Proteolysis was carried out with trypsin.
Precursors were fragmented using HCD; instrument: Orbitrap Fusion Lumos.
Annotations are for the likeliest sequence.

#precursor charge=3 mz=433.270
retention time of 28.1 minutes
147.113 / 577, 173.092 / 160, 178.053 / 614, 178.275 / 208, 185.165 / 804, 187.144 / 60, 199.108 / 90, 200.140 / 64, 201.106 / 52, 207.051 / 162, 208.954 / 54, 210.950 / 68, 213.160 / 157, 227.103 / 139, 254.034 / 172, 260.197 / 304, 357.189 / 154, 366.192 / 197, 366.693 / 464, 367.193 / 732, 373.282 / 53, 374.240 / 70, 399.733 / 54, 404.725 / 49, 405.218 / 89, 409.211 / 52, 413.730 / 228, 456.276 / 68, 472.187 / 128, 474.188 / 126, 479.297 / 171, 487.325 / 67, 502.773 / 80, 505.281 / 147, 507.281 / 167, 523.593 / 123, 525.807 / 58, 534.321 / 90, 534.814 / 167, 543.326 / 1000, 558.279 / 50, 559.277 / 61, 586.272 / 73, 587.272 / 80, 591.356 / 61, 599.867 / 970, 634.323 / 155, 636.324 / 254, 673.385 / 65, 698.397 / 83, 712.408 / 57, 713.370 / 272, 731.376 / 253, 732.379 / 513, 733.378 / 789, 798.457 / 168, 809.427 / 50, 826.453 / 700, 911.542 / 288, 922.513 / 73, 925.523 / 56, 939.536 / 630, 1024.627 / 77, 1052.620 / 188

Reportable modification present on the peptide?
Nope.

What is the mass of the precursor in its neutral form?
From (m/z − 1.00728) × 3 we get 1296.788 Da.

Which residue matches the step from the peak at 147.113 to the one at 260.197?
The gap comes to 113.084. The residue that fits is leucine or isoleucine (L/I), residue mass 113.084.

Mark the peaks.
y1 +K 147.113; y2 +I 260.197; y3 +L 373.282; y3(2+) 187.144; y4 +N 487.325; y8(2+) 479.297; y9(2+) +Q 543.326; y10(2+) +L 599.867; b2 +VL 213.160; b6 712.408; b8 +VN 925.523; y9-18(2+) 534.321; y9-17(2+) 534.814; y10-17(2+) 591.356; a2 185.165

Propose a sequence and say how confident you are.
VLQTRNVNLIK
Reliability: very high, 99%
Likely co-fragmented peptide: MPEMNIK (2+), giving y3 374.240; y4 505.281; y5 634.323; y6 731.376